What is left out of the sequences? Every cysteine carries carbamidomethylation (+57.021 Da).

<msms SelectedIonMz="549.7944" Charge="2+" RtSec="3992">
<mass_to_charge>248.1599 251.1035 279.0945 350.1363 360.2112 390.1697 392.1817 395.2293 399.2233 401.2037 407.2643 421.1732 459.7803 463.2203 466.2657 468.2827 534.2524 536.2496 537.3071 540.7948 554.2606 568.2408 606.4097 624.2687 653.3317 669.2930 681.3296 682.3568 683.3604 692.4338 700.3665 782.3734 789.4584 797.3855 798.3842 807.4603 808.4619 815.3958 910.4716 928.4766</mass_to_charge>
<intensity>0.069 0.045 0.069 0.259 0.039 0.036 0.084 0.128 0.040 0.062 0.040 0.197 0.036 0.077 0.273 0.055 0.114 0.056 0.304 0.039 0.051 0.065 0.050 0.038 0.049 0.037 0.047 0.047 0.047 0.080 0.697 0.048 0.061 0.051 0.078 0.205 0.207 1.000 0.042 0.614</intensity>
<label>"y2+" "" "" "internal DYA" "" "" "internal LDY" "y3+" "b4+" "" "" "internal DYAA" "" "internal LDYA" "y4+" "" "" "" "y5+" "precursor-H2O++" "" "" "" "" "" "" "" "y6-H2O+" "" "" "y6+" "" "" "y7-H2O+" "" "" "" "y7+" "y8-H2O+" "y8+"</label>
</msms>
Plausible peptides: {"GLLDYAAFTK": "99%"}
Molecular formula: C52H79N11O15
Theoretical neutral mass: 1097.5757 Da
Error: -1.3 ppm
Matched intensity: 71%
Bond coverage: 7 of 9
Residues the ladder does not order: G1-L2, T9-K10

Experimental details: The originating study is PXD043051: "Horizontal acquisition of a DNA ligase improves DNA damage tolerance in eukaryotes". Species: Adineta vaga. Recorded for this sample: material: whole animal soluble protein extract. Protease used: trypsin. Mass spectrometer: timsTOF Pro.